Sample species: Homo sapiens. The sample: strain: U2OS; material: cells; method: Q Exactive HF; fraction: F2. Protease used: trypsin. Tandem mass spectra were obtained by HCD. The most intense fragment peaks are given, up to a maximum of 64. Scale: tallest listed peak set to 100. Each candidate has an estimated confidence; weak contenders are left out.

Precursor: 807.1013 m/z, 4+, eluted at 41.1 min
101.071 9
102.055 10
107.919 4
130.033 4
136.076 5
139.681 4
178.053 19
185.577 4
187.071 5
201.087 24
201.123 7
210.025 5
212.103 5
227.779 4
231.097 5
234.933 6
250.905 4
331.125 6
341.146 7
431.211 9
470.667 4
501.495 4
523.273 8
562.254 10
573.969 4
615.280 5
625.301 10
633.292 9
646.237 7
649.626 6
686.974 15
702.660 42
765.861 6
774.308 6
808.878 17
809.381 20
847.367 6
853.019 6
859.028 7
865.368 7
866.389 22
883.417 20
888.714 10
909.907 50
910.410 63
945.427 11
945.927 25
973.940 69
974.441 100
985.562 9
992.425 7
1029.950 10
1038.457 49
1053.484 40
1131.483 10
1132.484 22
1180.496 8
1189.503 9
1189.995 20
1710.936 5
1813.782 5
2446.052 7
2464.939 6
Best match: LSTEMASQDGEEGASDSAEFHYTRPMYSK with an M+1 precursor - 90%
Calculated monoisotopic mass: 3223.3710 Da | From protein: Zinc finger and BTB domain-containing protein 43 (ZBTB43, O43298) | Organism: Homo sapiens | Order not shown by the fragments: L1-S2, T3-E4, S7-D9, G10-E11, S17-R24, P25-K29
Fragment annotation: y5+ at 625.301, y13++ at 808.878, y14++ at 866.389, y15++ at 909.907, y16++ at 945.427, y17++ at 973.940, y17+++ at 649.626, y18++ at 1038.457, y20++ at 1131.483, b2+ at 201.123, b4+ at 431.211, b5+ at 562.254, b6+ at 633.292, y18-NH3++ at 1029.950, y21-NH3++ at 1180.496, b6-H2O+ at 615.280, internal SQD at 331.125, imm(Q) at 101.071, imm(E) at 102.055, imm(Y) at 136.076, y13++ iso1 at 809.381, y15++ iso1 at 910.410, y16++ iso1 at 945.927, y17++ iso1 at 974.441